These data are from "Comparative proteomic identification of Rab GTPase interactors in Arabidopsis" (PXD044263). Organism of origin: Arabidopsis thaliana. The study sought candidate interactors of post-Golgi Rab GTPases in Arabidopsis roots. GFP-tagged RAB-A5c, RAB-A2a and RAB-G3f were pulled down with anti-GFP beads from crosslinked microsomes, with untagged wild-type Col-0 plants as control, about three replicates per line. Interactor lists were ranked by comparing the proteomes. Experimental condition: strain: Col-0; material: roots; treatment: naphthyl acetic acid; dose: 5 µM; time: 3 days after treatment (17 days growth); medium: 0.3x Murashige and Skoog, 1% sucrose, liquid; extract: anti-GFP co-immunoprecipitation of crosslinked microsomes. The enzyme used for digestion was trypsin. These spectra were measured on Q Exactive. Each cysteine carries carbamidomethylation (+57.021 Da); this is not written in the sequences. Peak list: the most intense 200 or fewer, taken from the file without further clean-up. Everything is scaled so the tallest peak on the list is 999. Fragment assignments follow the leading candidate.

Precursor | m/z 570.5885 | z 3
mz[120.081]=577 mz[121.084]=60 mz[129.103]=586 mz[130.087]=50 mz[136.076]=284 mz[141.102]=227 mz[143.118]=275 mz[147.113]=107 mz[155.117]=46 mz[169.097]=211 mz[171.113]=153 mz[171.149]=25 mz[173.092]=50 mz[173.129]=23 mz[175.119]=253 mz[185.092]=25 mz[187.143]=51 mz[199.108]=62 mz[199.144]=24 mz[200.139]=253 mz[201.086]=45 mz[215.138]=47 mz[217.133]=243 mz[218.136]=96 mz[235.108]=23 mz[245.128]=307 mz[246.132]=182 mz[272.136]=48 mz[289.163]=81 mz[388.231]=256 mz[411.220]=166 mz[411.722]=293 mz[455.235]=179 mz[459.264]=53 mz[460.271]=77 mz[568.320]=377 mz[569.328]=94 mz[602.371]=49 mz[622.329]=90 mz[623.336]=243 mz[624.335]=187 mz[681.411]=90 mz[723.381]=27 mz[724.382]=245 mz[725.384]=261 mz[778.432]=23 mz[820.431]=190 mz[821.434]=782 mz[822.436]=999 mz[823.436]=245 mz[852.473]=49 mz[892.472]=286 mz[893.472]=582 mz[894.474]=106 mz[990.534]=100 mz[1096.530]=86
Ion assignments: nothing assigned
Peptide call: no confident match
Neutral mass: 1708.744 Da